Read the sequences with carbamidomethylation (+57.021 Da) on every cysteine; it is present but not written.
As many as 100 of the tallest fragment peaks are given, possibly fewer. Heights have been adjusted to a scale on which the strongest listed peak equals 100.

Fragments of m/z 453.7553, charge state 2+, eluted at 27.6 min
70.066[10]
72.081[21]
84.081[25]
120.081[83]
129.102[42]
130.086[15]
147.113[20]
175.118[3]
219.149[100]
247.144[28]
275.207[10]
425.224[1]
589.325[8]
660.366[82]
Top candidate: FVAGQEKK, 99%
Theoretical neutral mass: 905.4971 Da
Error: -1.1 ppm
Bonds covered: 4 of 7
Measured neutral mass: 905.496 Da
Residues whose order the peaks leave open: F1-V2, G4-E6
Ion assignments:
72.08 → imm V
84.08 → imm K-NH3
120.08 → imm F
129.10 → y1-H2O+
130.09 → y1-NH3+
147.11 → y1+
219.15 → a2+
247.14 → b2+
275.21 → y2+
589.33 → y5+
660.37 → y6+

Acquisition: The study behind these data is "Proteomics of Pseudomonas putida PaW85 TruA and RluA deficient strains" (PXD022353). Taxonomy: Pseudomonas putida KT2440. Sample conditions: strain: PaW85 (KT2440 isogenic); material: whole cells; genotype: wild type; medium: M9 glucose + casamino acids; time: mid-log phase. Proteins were cut into peptides with trypsin. The data come from LTQ Orbitrap XL.